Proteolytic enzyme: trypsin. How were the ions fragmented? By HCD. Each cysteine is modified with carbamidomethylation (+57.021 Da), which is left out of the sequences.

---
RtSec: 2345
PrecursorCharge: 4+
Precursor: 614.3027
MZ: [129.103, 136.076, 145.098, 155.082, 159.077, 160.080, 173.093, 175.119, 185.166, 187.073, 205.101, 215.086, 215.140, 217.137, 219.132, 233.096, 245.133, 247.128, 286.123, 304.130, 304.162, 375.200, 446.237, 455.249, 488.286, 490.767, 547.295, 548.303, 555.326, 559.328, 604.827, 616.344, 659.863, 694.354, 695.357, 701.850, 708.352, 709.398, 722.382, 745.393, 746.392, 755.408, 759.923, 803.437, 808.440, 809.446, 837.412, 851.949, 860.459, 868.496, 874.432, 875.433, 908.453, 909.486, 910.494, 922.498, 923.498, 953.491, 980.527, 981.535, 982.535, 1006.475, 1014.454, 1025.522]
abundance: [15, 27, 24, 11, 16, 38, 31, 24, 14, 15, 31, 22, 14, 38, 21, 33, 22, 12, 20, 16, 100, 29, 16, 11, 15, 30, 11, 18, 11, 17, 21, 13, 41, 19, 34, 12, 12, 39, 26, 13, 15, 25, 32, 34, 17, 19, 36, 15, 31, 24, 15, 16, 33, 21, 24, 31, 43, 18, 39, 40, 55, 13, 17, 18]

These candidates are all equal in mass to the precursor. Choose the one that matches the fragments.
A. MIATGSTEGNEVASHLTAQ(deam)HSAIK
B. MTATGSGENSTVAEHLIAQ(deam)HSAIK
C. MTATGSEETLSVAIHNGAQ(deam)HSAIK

MTATGSGENSTVAEHLIAQ(deam)HSAIK, option B. Ion matches (b and y): 4 for A, 12 for B and 6 for C.

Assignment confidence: very high
Explained peaks: 129.103: y1-H2O, 205.101: a2, 215.086: b2-H2O, 233.096: b2, 286.123: b3-H2O, 304.130: b3, 555.326: y5, 659.863: y12²⁺, 709.398: y13²⁺, 755.408: y7, 759.923: y14²⁺, 803.437: y15²⁺, 851.949: y16-NH3²⁺, 860.459: y16²⁺, 868.496: y8, 953.491: y18²⁺, 1025.522: y20²⁺